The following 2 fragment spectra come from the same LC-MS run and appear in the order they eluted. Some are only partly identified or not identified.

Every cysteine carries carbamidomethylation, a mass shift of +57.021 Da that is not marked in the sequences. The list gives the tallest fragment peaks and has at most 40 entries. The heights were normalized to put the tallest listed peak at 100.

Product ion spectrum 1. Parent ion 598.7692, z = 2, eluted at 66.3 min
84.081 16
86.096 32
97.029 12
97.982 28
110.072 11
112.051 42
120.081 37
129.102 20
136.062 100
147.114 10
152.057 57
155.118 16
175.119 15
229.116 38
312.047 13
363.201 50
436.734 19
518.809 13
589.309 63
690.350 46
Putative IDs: no peptide assigned

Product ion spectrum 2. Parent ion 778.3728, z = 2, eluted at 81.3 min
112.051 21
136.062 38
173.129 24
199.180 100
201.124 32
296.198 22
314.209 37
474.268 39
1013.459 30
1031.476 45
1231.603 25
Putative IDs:
#1 LISISS[Phospho]GENTPTTR | low, 45%
#2 LISISSGENT[Phospho]PTTR | very low, 25%
#3 LISIS[Phospho]SGENTPTTR | very low, 20%
Annotated peaks, assuming the first: 474.27 y4, 314.21 b3, 1031.48 y10-H3PO4, 1231.60 y12-H3PO4, 296.20 b3-H2O, 199.18 a2, 173.13 internal IS-CO, 201.12 internal IS

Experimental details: Material from Caenorhabditis elegans was analysed. The study asks how C. elegans encodes a learned salt concentration, and seeks neuronal targets of the kinase PKC-1. Neuron-specific proteins were biotinylated by pan-neuronal TurboID and enriched with streptavidin. Total and phosphopeptide profiles were then compared between pkc-1 loss-of-function mutants and worms expressing gain-of-function pkc-1 pan-neuronally, in triplicate. The sample: material: whole animals, neuronal proteins labelled by TurboID; genotype: pkc-1(nj3) loss of function; pan-neuronal TurboID; time: young adult; extract: streptavidin-enriched proteins, phosphopeptides. The digest was prepared with trypsin. The spectra come from Q Exactive HF, and fragmentation was by HCD.